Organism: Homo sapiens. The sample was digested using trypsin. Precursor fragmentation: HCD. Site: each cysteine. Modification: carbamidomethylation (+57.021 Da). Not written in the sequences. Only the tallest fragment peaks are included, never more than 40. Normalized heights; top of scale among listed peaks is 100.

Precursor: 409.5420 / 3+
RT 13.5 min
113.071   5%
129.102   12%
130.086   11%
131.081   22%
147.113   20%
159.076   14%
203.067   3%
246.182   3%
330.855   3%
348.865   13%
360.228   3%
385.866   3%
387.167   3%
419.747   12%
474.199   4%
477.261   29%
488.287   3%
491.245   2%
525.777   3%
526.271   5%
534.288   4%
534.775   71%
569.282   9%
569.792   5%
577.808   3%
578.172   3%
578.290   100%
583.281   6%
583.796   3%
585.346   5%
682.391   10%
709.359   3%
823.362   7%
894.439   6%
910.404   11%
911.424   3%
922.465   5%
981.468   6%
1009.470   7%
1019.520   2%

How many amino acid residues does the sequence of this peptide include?
It contains 13 residues.

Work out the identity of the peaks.
129.102 = y1-18; 130.086 = y1-17; 131.081 = a2; 147.113 = y1; 159.076 = b2; 203.067 = internal SN[Deamidated]; 246.182 = y2; 360.228 = y4; 385.866 = y12^3+; 419.747 = y9^2+; 477.261 = y10^2+; 488.287 = y6; 525.777 = y11-18^2+; 534.775 = y11^2+; 569.282 = y12-18^2+; 578.290 = y12^2+; 682.391 = y8

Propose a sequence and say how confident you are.
ASN[Deamidated]DRPPGAGGVK 99%